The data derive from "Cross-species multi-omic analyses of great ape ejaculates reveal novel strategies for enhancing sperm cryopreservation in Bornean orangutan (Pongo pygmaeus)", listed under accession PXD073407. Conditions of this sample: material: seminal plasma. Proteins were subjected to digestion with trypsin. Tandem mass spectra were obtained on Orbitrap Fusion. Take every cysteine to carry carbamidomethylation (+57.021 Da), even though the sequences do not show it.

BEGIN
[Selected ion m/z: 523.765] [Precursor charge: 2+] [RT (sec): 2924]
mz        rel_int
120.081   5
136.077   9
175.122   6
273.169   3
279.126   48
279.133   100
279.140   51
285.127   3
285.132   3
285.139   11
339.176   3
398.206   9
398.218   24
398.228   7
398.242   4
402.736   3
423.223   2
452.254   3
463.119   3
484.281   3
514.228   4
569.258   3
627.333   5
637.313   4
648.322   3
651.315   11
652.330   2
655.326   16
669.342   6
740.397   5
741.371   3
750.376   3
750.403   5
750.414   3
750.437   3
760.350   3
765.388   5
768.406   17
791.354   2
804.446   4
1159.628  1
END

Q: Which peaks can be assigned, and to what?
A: imm F 120.08, imm Y 136.08, y2 279.13, b2 285.13, b3 398.22, b6-H2O 651.32, b6 669.34, b7-H2O 750.40, b7 768.41

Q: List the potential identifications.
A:
* FHIPSSVPY (very likely, 95%)

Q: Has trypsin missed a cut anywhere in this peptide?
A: Zero.

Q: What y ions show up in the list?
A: y2.